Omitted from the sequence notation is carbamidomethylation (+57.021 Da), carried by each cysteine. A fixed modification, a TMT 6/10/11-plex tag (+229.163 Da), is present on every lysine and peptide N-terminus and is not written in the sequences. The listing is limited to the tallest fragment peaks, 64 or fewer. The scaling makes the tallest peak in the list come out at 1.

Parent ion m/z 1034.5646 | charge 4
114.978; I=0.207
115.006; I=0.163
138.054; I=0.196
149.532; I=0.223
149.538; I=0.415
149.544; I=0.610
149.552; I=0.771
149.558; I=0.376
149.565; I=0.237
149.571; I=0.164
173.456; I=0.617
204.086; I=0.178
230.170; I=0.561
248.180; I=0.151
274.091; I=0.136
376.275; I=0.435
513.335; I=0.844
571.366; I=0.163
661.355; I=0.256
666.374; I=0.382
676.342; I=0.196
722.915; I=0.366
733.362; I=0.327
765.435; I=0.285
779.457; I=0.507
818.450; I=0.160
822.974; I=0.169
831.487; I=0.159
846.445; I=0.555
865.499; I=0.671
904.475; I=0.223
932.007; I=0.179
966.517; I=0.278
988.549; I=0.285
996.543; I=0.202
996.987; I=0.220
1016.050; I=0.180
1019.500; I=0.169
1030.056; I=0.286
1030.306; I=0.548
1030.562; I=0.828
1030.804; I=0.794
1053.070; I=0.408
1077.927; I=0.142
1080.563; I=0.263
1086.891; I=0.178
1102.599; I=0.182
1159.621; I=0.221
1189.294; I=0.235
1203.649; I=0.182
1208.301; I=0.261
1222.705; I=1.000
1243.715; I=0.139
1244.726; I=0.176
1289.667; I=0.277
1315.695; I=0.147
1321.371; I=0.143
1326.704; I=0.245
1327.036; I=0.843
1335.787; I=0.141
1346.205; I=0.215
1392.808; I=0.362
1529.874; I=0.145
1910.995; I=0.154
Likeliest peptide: ILDKCNELLSW[Dioxidation]LEVNQLAEKDEFDHK, 90%
Mods: dioxidation on W11 | Formula: C173[13C]16H300N40[15N]4O56S | Calculated mass: 4134.2119 Da | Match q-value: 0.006 | Protein match: Heat shock 70 kDa protein 1-like (HSPA1L, P34931) | Protein's organism: Homo sapiens
Ions assigned: whole tag 230.17; y1 376.28; y2 513.34; b3 571.37; b7++ 666.37; b8++ 722.92; b9++ 779.46; b10++ 822.97; y5 904.48; b11++ 932.01; y12++ 966.52; b12++ 988.55; y13++ 1016.05; y6 1019.50; p-H2O++++ 1030.06; p-NH3++++ 1030.31; p-NH3++++ isotope 1030.56; p-NH3++++ 2nd isotope 1030.80; b13++ 1053.07; b21+++ 1077.93; y14++ 1080.56; b14++ 1102.60; b15++ 1159.62; b24+++ 1208.30; y17++ 1289.67; y18++ 1346.21

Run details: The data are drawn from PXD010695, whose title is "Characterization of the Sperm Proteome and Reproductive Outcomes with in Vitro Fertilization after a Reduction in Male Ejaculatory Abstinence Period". Sample from Homo sapiens. Sample conditions: material: sperm from semen; clinical group: normal. The proteins were cleaved with trypsin. For these measurements the instrument was Orbitrap Fusion and fragmentation was done by HCD.